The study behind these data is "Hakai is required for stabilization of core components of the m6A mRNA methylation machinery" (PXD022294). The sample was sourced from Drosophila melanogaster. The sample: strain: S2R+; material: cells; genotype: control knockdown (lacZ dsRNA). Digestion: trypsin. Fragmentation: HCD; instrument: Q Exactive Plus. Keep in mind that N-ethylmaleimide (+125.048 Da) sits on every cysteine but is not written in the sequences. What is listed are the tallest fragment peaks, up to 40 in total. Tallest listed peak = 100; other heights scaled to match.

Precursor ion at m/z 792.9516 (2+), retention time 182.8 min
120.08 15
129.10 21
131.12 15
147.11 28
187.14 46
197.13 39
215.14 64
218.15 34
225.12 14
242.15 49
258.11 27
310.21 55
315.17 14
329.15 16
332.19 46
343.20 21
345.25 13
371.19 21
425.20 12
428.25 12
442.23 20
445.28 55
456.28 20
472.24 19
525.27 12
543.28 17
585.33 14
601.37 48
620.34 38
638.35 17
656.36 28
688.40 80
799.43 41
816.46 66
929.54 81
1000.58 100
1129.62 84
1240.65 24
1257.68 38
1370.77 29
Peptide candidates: {"ITLQEALQSGVLNAK": 0.99}
Precursor error: +0.2 ppm
From protein: Short stop, isoform H (shot, A1Z9J3)
Taxon: Drosophila melanogaster
Neutral mass: 1583.889 Da
Order not shown by the fragments: I1-T2, G10-V11
Identified fragments: 147.11: y1+, 218.15: y2+, 332.19: y3+, 445.28: y4+, 601.37: y6+, 688.40: y7+, 816.46: y8+, 929.54: y9+, 1000.58: y10+, 1129.62: y11+, 1257.68: y12+, 1370.77: y13+, 215.14: b2+, 456.28: b4+, 585.33: b5+, 656.36: b6+, 129.10: y1-H2O+, 315.17: y3-NH3+, 428.25: y4-NH3+, 799.43: y8-NH3+, 1240.65: y12-NH3+, 620.34: y12-H2O++, 197.13: b2-H2O+, 310.21: b3-H2O+, 638.35: b6-H2O+, 187.14: a2+, 242.15: LQ internal, 258.11: QE internal, 329.15: QEA internal, 343.20: TLQ internal, 371.19: LQE internal, 442.23: LQEA internal, 472.24: TLQE internal